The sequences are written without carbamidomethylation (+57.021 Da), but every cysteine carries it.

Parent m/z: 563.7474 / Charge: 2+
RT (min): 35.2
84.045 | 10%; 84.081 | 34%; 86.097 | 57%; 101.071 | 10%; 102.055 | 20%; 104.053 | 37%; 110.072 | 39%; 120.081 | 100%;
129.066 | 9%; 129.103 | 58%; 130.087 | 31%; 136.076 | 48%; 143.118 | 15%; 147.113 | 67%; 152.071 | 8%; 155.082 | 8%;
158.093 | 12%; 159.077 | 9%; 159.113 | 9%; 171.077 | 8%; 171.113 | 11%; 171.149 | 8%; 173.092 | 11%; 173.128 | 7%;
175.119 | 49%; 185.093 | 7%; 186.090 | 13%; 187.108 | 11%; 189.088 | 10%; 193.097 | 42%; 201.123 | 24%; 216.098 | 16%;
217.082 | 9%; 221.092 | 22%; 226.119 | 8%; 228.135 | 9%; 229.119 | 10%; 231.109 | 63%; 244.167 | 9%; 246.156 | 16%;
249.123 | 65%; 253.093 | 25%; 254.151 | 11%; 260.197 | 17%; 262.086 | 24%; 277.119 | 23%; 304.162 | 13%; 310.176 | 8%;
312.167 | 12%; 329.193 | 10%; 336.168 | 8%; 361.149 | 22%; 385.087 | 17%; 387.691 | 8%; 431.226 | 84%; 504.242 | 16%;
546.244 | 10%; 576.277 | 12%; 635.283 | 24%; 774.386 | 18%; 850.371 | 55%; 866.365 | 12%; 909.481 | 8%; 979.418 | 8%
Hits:
#1 FESQMAEER (very strong)
PTMs: none | Chemical formula: C46H71N13O18S | Matched intensity: 30% | Cleavages seen: 6 of 8 | Source protein: Myosin-11 (nmy-1, Q20641) | Residues: 1450-1458 | Organism: Caenorhabditis elegans | Order not fixed by the main ion series: S3-Q4, A6-E7
Explained peaks: {"y(1) +R": 175.119, "y(2) +E": 304.162, "y(4) +AE": 504.242, "y(5) +M": 635.283, "y(7) +SQ": 850.371, "y(8) +E": 979.418, "b(2) +FE": 277.119, "y(1)-17": 158.093, "a(2)": 249.123, "imm. E-18": 84.045, "imm. Q": 101.071, "imm. E": 102.055, "imm. M": 104.053, "imm. F": 120.081}

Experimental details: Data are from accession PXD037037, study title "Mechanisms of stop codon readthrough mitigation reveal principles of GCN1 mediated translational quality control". Species in the dataset: Caenorhabditis elegans and Homo sapiens. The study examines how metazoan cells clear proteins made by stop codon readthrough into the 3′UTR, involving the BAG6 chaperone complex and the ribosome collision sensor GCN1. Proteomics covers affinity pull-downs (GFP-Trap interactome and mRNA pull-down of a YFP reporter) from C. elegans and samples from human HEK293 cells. The digest was prepared with trypsin. The measurements used Q Exactive HF as the mass spectrometer and HCD for fragmentation.